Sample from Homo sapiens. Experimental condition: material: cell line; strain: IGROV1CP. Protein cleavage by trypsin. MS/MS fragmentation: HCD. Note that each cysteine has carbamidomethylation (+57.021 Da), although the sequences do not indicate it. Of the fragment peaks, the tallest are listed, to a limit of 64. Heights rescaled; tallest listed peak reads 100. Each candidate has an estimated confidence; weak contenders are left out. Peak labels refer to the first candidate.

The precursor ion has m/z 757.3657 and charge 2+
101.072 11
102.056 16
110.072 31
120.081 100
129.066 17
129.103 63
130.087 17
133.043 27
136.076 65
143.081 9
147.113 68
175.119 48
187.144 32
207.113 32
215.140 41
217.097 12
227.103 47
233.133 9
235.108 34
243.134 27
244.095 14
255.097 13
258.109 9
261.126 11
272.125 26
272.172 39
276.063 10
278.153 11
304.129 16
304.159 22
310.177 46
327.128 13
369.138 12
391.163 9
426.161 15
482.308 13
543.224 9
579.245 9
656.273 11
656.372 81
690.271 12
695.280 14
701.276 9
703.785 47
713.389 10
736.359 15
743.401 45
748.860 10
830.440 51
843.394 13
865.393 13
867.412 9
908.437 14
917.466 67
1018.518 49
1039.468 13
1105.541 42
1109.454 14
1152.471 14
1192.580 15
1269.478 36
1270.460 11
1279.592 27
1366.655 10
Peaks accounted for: imm(F) = 120.081, y6 = 656.372, y9 = 917.466, y8 = 830.440, y10 = 1018.518, y1 = 175.119, y7 = 743.401, y11 = 1105.541, y2 = 272.172, b2 = 235.108, a2 = 207.113, y13 = 1279.592, internal SSP = 272.125, b3-H2O = 304.129, y12 = 1192.580, b2-H2O = 217.097, y14 = 1366.655, b4-H2O = 391.163, b6-H2O = 579.245
Candidate sequences:
- FSSSSTSSSPSSLPR - confident, 99%
Formula: C62H100N18O26
Calculated monoisotopic mass: 1512.7056 Da
Precursor error: +7.4 ppm
Explained intensity: 43%
Protein match: DNA damage-inducible transcript 4 protein (DDIT4, Q9NX09)
Position in protein: 8-22
Species: Homo sapiens